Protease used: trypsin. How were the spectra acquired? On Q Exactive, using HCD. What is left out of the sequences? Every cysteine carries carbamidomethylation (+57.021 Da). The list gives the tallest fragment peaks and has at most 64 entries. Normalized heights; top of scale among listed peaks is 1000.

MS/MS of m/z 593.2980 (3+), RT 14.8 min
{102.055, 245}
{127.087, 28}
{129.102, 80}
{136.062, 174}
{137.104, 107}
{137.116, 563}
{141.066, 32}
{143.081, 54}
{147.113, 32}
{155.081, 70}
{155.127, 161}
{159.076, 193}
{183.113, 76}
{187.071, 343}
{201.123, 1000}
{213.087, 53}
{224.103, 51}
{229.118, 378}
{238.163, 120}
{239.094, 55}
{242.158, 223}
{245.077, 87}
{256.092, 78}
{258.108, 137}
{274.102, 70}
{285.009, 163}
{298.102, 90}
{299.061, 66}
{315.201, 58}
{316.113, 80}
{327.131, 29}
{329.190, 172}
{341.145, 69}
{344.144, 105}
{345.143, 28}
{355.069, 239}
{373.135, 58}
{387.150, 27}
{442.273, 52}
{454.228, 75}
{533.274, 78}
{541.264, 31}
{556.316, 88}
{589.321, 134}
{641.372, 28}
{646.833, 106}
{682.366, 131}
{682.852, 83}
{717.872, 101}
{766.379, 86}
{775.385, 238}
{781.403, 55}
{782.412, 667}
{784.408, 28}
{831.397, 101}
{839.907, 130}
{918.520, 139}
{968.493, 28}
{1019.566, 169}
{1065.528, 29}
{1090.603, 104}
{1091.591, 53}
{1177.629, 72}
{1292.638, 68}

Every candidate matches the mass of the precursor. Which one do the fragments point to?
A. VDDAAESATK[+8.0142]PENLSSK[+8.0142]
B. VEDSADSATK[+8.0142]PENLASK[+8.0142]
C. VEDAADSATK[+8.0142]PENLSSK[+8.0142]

Choice C (VEDAADSATK[+8.0142]PENLSSK[+8.0142]). b and y ions matched: 12 for A, 7 for B and 17 for C.

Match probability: 99%
Ion assignments: 102.055 imm. E; 137.116 y1-H2O; 141.066 int. SA-H2O; 143.081 int. AA; 155.127 y1; 159.076 int. SA; 187.071 int. DA; 201.123 a2; 229.118 b2; 238.163 int. TK[+8.0142]; 242.158 y2; 245.077 int. ED; 256.092 int. ADS-H2O; 258.108 int. DAA; 274.102 int. ADS; 298.102 int. EDA-H2O; 316.113 int. EDA; 329.190 y3; 341.145 int. PEN; 344.144 b3; 373.135 int. DAAD; 387.150 int. EDAA; 442.273 y4; 454.228 int. PENL; 541.264 int. PENLS; 556.316 y5; 589.321 y11++; 646.833 y12++; 717.872 y14++; 766.379 y15-H2O++; 775.385 y15++; 782.412 y7; 831.397 y16-NH3++; 839.907 y16++; 918.520 y8; 1019.566 y9; 1090.603 y10; 1177.629 y11